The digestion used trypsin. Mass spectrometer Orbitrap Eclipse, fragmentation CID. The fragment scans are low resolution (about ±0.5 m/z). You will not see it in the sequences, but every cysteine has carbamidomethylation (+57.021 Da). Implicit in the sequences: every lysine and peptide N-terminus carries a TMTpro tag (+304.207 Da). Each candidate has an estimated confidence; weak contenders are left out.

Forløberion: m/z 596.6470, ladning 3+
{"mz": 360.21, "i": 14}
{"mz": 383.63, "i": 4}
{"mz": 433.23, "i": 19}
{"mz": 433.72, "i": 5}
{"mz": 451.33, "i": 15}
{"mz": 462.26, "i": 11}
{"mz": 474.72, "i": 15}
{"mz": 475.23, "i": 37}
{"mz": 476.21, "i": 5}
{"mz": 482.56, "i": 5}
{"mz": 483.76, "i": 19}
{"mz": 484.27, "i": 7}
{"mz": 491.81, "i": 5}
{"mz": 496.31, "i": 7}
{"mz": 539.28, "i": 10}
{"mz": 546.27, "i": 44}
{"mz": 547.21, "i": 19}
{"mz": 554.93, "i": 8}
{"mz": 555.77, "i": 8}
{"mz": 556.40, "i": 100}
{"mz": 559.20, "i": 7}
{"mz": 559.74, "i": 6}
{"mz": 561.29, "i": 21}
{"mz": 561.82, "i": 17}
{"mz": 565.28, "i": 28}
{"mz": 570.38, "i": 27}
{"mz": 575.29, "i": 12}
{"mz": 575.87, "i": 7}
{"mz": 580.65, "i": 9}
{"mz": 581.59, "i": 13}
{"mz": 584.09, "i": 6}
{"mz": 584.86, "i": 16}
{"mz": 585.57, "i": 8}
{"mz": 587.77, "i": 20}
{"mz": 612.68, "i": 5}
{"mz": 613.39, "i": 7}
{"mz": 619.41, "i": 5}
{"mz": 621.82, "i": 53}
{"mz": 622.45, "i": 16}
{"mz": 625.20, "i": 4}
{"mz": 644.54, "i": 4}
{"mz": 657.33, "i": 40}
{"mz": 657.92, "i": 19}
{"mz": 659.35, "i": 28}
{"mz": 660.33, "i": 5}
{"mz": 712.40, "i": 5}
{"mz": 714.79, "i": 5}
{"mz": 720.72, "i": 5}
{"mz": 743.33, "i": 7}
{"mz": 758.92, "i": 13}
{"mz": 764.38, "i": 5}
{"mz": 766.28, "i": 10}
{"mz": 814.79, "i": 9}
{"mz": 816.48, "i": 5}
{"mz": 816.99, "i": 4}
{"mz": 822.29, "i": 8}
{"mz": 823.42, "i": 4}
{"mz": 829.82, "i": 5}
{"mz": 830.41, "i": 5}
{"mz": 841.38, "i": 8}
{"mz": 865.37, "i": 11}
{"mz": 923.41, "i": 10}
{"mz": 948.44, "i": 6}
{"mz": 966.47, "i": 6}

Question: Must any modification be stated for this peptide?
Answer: None to report.

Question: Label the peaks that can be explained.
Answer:
y3: 360.21
y4: 475.23
y5: 546.27
y6: 659.35
y8: 923.41
b3: 619.41
b4: 766.28
b5: 865.37
b6: 966.47
b6(2+): 483.76
b7(2+): 565.28
b8(2+): 621.82
b9(2+): 657.33
b6-18(2+): 474.72
b7-18(2+): 556.40
a2 or y8(2+): 462.26
y4 M+1: 476.21
y5 M+1: 547.21
y6 M+1: 660.33

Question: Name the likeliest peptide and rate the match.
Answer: GQEFVTYLADGQR
Estimated probability: 0.99
Other candidates: none in contention

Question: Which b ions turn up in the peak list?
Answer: b3, b4, b5, b6, b7, b8 and b9.